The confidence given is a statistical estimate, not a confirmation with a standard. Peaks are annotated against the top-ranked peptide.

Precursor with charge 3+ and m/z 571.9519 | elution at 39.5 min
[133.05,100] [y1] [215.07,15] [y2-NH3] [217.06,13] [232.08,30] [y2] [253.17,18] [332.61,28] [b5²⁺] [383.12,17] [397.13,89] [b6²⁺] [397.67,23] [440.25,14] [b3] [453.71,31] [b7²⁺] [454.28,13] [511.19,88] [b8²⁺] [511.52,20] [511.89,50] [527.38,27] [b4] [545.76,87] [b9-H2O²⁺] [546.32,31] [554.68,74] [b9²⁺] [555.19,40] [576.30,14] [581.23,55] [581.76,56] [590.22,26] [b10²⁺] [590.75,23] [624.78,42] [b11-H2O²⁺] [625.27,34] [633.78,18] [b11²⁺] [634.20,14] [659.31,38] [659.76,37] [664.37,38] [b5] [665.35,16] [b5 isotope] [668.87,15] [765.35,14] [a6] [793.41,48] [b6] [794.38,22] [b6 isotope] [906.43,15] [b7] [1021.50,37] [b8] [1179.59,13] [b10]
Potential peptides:
  (+57.02)-IRISHELDSASSEVN: 0.70
  another sequence or form: 0.30

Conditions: Proteins were subjected to digestion with trypsin. The fragmentation method was HCD. Low-resolution MS/MS; allow 0.5 m/z on fragment masses.